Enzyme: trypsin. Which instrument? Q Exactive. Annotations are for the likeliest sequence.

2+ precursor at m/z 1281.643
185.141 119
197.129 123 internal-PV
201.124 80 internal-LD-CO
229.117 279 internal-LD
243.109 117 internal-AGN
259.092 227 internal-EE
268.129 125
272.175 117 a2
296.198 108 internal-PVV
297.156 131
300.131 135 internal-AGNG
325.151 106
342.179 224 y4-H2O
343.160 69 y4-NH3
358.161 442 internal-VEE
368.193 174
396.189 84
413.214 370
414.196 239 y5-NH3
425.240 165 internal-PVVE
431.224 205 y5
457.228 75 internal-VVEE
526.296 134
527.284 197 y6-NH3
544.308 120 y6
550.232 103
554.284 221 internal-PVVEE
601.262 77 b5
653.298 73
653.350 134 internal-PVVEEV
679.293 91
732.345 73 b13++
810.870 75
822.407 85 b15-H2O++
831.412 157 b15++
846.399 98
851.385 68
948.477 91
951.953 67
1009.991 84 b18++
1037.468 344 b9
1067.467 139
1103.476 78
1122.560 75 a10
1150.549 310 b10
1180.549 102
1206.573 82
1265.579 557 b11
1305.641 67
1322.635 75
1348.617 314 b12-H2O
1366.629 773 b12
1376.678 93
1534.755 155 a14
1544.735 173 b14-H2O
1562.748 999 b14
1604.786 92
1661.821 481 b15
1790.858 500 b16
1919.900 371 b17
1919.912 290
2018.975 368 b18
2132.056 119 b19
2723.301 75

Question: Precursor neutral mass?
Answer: With 1.00728 as the proton mass, (m/z − 1.00728) × 2 = 2561.271 Da.

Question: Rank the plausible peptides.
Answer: WLDDALGEHIDTPVVEEVIAGNGL
Assignment confidence: very strong, 99%